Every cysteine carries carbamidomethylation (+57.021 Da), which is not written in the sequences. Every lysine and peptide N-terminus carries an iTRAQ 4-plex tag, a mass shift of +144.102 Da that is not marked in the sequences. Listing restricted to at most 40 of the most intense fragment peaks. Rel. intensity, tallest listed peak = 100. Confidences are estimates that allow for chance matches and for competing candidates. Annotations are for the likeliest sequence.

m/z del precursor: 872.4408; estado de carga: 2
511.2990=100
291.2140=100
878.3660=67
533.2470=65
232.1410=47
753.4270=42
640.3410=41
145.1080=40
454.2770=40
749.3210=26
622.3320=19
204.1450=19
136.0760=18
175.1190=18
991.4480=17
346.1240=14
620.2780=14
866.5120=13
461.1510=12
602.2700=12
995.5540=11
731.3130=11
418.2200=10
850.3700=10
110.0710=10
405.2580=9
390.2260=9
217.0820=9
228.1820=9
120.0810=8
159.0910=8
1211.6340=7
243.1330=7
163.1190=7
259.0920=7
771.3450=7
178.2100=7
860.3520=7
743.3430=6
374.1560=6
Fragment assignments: 291.2140 [y1 +K] | 454.2770 [y2 +Y] | 511.2990 [y3 +G] | 640.3410 [y4 +E] | 753.4270 [y5 +L] | 866.5120 [y6 +I] | 995.5540 [y7 +E] | 1211.6340 [y9 +SE] | 232.1410 [b1 +S] | 418.2200 [b2 +W] | 533.2470 [b3 +D] | 620.2780 [b4 +S] | 749.3210 [b5 +E] | 878.3660 [b6 +E] | 991.4480 [b7 +I] | 622.3320 [y4-H2O] | 602.2700 [b4-H2O] | 731.3130 [b5-H2O] | 860.3520 [b6-H2O] | 204.1450 [a1] | 390.2260 [a2] | 850.3700 [a6] | 217.0820 [int SE] | 243.1330 [int EI] | 259.0920 [int EE] | 346.1240 [int SEE] | 461.1510 [int DSEE] | 136.0760 [immonium Y] | 159.0910 [immonium W] | 145.1080 [cleaved tag]
Candidates: {"SWDSEEILEGYK": "high, 99%"}
Molecular formula: C73[13C]6H118N16[15N]2O26; Precursor mass error: +3.7 ppm; Backbone bonds with an ion: 11 of 11; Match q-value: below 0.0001; Species: Mus musculus; Precursor neutral mass: 1742.867 Da; Order not fixed by the main ion series: none

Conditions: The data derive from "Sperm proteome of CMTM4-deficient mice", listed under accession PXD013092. The sample was taken from Mus musculus. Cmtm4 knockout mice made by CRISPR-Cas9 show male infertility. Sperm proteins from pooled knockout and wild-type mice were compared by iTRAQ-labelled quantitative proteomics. Conditions of this sample: material: sperm; itraq mix: Cmtm4 knockout and wild type. Proteins were digested with trypsin. Data acquired on Q Exactive.